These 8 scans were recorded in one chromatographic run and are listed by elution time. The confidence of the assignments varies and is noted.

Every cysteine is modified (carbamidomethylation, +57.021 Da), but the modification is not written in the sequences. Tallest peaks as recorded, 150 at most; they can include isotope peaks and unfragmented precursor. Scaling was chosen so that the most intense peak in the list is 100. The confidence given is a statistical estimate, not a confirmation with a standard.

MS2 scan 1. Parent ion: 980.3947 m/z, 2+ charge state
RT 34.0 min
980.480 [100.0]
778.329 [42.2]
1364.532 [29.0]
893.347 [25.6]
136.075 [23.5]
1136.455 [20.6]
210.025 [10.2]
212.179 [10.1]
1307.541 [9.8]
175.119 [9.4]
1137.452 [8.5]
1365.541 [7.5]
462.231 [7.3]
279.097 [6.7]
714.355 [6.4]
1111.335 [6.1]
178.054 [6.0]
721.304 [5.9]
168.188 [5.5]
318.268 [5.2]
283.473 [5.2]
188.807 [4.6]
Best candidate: YDNTTGGNGWDGGSDTADR picked at isotope +1
How sure: 0.98
Cleavages seen: 9 of 18
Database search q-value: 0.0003
Precursor neutral mass: 1958.775 Da (M+1 peak)
Fragment annotation: 136.075 (imm. Y) | 175.119 (y_1) | 279.097 (b_2) | 462.231 (y_4) | 721.304 (y_7) | 778.329 (y_8) | 893.347 (y_9) | 1136.455 (y_11) | 1137.452 (y_11 iso1) | 1307.541 (y_13) | 1364.532 (y_14) | 1365.541 (y_14 iso1)

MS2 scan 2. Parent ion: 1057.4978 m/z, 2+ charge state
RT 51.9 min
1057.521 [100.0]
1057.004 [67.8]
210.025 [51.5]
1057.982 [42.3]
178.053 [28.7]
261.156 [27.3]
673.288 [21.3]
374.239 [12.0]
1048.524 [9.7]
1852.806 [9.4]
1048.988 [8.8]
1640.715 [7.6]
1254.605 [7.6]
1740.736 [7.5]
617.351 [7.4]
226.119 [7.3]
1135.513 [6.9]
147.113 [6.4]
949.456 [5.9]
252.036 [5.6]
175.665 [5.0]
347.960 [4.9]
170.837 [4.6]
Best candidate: TREGNDLYGEMTESGVINK picked at isotope +1
How sure: 0.90
Cleavages seen: 8 of 18
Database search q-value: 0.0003
Precursor neutral mass: 2112.981 Da (M+1 peak)
Fragment annotation: 147.113 (y_1) | 261.156 (y_2) | 374.239 (y_3) | 617.351 (y_6) | 673.288 (b_6) | 949.456 (b_8) | 1135.513 (b_10) | 1640.715 (b_15) | 1852.806 (b_17)

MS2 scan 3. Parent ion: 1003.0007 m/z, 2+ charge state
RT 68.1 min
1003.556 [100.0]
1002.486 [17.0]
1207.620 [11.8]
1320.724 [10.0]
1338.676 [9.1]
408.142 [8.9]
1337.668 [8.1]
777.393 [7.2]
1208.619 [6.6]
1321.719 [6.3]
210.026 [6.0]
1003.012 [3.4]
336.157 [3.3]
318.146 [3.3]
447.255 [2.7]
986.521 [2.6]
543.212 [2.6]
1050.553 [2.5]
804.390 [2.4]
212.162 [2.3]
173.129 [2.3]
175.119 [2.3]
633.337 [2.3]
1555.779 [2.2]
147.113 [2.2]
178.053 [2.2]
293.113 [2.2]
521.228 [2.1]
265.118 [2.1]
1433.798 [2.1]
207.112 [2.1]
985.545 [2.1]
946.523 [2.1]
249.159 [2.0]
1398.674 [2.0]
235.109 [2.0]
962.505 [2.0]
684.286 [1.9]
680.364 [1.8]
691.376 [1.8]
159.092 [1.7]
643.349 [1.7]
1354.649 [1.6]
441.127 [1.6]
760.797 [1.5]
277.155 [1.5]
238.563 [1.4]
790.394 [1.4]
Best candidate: YEDYLLGTSFARPCIAK picked at isotope +1
How sure: 0.90
Cleavages seen: 7 of 16
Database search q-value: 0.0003
Precursor neutral mass: 2003.987 Da (M+1 peak)
Fragment annotation: 147.113 (y_1) | 265.118 (a_2) | 293.113 (b_2) | 318.146 (TSF-H2O internal) | 336.157 (TSF internal) | 408.142 (b_3) | 521.228 (EDYL internal) | 684.286 (b_5) | 962.505 (y_8) | 1207.620 (y_11) | 1208.619 (y_11 iso1) | 1320.724 (y_12) | 1321.719 (y_12 iso1) | 1398.674 (b_12-H2O) | 1433.798 (y_13)

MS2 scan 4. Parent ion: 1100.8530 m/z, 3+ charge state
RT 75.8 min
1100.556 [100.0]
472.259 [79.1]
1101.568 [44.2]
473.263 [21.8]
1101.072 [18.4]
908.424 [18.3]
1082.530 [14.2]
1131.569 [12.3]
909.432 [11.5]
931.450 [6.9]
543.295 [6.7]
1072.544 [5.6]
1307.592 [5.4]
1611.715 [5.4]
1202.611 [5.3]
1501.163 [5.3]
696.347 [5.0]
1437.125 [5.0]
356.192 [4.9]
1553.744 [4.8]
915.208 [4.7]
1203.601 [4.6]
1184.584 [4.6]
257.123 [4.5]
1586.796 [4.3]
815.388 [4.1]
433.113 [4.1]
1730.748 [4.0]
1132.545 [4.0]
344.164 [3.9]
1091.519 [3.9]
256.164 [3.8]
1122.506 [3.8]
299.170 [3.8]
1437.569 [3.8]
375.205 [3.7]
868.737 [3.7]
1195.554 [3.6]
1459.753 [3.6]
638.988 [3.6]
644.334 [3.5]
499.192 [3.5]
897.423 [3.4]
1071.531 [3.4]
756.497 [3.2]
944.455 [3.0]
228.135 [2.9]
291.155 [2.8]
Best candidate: VAQGAMKIEQ(deam)CPHMSDEALASLSEATAPPMK picked at isotope +1
How sure: 0.75
Next best: VAQGAMKIEQCPHMSDEALASLSEATAPPMK picked at isotope +2 0.10
Precursor neutral mass: 3299.537 Da (M+1 peak)
Fragment annotation for the leading candidate: 256.164 (ALA internal) | 257.123 (AQG internal) | 299.170 (b_3) | 356.192 (b_4) | 375.205 (y_3) | 472.259 (y_4) | 473.263 (y_4 iso1) | 543.295 (y_5) | 931.450 (y_9) | 1131.569 (y_11) | 1184.584 (y_12-H2O) | 1202.611 (y_12) | 1307.592 (y_24^2)

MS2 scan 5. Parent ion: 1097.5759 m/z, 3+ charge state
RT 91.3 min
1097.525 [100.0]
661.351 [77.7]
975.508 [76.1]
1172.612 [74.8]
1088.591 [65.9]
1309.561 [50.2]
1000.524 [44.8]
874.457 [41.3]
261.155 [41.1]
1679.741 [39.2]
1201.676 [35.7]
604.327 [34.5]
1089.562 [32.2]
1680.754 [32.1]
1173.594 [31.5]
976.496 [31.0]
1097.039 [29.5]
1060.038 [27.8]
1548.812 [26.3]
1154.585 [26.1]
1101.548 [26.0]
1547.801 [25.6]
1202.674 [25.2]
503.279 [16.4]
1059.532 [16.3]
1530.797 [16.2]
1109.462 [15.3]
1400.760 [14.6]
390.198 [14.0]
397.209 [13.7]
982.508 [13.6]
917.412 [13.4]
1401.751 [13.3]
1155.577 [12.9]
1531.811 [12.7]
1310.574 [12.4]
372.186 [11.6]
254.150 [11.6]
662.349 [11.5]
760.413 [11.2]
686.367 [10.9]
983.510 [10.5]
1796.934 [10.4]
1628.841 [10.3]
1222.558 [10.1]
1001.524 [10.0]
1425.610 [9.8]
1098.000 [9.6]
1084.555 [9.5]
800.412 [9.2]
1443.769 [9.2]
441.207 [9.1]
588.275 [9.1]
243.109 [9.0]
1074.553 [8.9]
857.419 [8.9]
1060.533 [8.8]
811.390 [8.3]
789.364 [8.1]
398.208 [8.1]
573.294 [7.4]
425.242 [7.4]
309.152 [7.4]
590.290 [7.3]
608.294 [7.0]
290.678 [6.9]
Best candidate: KTDDLLNTVTAPAGTNFSNQLLTNVGTLENK picked at isotope +1
How sure: 0.98
Cleavages seen: 17 of 30
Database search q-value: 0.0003
Precursor neutral mass: 3289.706 Da (M+1 peak)
Fragment annotation: 243.109 (NQ internal) | 261.155 (y_2) | 372.186 (y_3-H2O) | 390.198 (y_3) | 441.207 (PAGTN internal) | 503.279 (y_4) | 573.294 (b_5) | 588.275 (PAGTNF internal) | 604.327 (y_5) | 661.351 (y_6) | 662.349 (y_6 iso1) | 686.367 (b_6) | 760.413 (y_7) | 800.412 (b_7) | 857.419 (y_8-NH3) | 874.457 (y_8) | 975.508 (y_9) | 982.508 (b_9-H2O) | 983.510 (b_9-H2O iso1) | 1000.524 (b_9) | 1001.524 (b_9 iso1) | 1059.532 (y_20^2) | 1060.038 (y_20^2 iso1) | 1060.533 (y_20^2 iso2) | 1084.555 (b_10-NH3) | 1088.591 (y_10) | 1101.548 (b_21^2) | 1154.585 (b_11-H2O) | 1172.612 (b_11) | 1201.676 (y_11) | 1202.674 (y_11 iso1) | 1443.769 (y_13) | 1530.797 (y_14) | 1531.811 (y_14 iso1)

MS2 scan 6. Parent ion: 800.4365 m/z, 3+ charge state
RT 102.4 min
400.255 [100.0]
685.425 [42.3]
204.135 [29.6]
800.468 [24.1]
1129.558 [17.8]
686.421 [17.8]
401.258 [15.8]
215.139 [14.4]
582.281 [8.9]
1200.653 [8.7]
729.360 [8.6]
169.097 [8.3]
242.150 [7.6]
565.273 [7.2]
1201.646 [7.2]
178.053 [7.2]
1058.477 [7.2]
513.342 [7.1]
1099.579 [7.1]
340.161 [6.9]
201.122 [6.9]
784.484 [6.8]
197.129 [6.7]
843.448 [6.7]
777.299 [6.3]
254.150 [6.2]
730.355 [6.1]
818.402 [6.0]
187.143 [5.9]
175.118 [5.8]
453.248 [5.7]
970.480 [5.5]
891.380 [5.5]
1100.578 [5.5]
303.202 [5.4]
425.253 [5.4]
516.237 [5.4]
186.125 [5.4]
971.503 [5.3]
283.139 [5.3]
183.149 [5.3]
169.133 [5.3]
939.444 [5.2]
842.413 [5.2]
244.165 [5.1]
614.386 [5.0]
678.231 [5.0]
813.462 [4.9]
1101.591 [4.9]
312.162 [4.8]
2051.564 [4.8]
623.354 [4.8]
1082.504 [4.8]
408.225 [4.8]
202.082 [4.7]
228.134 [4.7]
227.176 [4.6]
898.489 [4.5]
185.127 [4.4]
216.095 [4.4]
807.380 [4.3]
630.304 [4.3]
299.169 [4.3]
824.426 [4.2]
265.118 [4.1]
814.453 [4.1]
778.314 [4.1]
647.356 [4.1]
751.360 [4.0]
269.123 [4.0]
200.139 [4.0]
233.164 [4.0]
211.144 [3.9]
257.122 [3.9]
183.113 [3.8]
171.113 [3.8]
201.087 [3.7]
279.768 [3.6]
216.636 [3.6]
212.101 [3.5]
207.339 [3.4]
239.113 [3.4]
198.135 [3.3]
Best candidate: GPNALEFLQQVTSNNVATLPVGK picked at isotope +2
How sure: 0.95
Cleavages seen: 13 of 22
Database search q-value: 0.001
Precursor neutral mass: 2398.288 Da (M+2 peak)
Fragment annotation: 169.133 (PV-CO internal) | 171.113 (VA internal) | 183.113 (VT-H2O internal) | 183.149 (LP-CO internal) | 185.127 (AL internal) | 186.125 (y_2-H2O) | 187.143 (TL-CO internal) | 197.129 (PV internal) | 200.139 (QV-CO internal) | 201.122 (VT internal) | 202.082 (SN internal) | 204.135 (y_2) | 211.144 (LP internal) | 212.101 (PN internal) | 215.139 (TL internal) | 228.134 (QV internal) | 242.150 (LQ internal) | 254.150 (PVG internal) | 257.122 (QQ internal) | 269.123 (b_3) | 283.139 (PNA internal) | 299.169 (NAL internal) | 303.202 (y_3) | 340.161 (b_4) | 400.255 (y_4) | 401.258 (y_4 iso1) | 425.253 (a_5) | 453.248 (b_5) | 513.342 (y_5) | 582.281 (b_6) | 614.386 (y_6) | 685.425 (y_7) | 729.360 (b_7) | 784.484 (y_8) | 824.426 (b_8-H2O) | 1200.653 (y_12)

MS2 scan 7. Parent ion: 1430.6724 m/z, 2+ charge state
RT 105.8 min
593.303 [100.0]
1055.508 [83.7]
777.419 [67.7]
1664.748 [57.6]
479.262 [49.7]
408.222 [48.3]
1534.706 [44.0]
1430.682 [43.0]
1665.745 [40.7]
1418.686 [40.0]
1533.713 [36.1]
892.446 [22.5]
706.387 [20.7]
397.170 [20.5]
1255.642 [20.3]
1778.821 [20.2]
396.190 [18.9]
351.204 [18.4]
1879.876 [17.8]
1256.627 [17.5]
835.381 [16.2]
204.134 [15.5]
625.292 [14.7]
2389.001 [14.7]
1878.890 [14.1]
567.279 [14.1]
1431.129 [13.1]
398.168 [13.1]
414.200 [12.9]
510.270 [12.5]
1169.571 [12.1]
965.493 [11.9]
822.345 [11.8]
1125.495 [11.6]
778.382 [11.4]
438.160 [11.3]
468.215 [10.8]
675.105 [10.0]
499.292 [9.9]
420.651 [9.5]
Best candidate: QLDGLGPN(deam)GETIMDYSIYDAINAGFGK
How sure: 0.80
Next best: QLDGLGPNGETIMDYSIYDAINAGFGK picked at isotope +1 0.10
Precursor neutral mass: 2859.330 Da
Fragment annotation for the leading candidate: 204.134 (y_2) | 351.204 (y_3) | 396.190 (b_4-H2O) | 397.170 (b_4-NH3) | 408.222 (y_4) | 414.200 (b_4) | 479.262 (y_5) | 567.279 (b_6-NH3) | 593.303 (y_6) | 706.387 (y_7) | 777.419 (y_8) | 778.382 (b_8-H2O) | 835.381 (b_9-H2O) | 892.446 (y_9) | 1055.508 (y_10) | 1255.642 (y_12) | 1418.686 (y_13) | 1533.713 (y_14) | 1534.706 (y_14 iso1) | 1664.748 (y_15) | 1665.745 (y_15 iso1) | 1878.890 (y_17)

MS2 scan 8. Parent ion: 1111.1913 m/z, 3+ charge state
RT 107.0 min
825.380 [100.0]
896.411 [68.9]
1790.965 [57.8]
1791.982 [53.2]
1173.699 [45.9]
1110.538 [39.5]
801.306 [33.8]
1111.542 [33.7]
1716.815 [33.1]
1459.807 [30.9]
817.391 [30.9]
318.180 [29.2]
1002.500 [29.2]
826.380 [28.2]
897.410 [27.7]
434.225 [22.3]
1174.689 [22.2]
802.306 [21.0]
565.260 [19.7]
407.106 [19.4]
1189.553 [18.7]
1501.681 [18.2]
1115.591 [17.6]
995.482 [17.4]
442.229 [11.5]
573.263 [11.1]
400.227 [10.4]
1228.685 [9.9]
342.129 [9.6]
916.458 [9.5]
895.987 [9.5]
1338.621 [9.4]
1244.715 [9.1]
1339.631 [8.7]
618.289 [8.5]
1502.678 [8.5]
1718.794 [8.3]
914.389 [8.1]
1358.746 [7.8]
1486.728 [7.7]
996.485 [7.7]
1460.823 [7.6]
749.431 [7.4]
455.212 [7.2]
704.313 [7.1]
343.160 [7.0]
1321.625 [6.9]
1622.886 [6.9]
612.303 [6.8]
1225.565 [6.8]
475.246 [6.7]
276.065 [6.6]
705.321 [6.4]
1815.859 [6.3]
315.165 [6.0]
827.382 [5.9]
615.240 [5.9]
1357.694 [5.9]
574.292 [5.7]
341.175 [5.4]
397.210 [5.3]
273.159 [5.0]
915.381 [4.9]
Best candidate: AGDVVMMLVPDELCADIYNTQVAPYMTEGK picked at isotope +1
How sure: 0.90
Cleavages seen: 13 of 29
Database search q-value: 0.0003
Precursor neutral mass: 3330.552 Da (M+1 peak)
Fragment annotation: 315.165 (y_3-H2O) | 342.129 (PDE internal) | 343.160 (b_4) | 434.225 (y_4) | 442.229 (b_5) | 455.212 (PDEL internal) | 565.260 (y_5) | 573.263 (b_6) | 615.240 (PDELC internal) | 704.313 (b_7) | 705.321 (b_7 iso1) | 817.391 (b_8) | 825.380 (y_7) | 826.380 (y_7 iso1) | 827.382 (y_7 iso2) | 896.411 (y_8) | 897.410 (y_8 iso1) | 916.458 (b_9) | 995.482 (y_9) | 996.485 (y_9 iso1) | 1321.625 (y_12-NH3) | 1338.621 (y_12) | 1339.631 (y_12 iso1) | 1501.681 (y_13) | 1502.678 (y_13 iso1)

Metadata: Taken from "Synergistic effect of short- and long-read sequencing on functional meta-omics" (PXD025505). The study compares short-read, long-read and hybrid metagenomic assemblies for gene and protein prediction. For one human fecal sample from a healthy volunteer, metatranscriptomic and metaproteomic data were used to check the metagenome-based protein predictions. The single metaproteomic run is searched against the predicted protein databases. Experimental condition: organism: human gut metagenome; material: feces; clinical group: healthy; extract: protein fraction from sequential DNA/RNA/protein extraction, in-gel tryptic digest. The sample was digested using trypsin. Instrument: Q Exactive HF.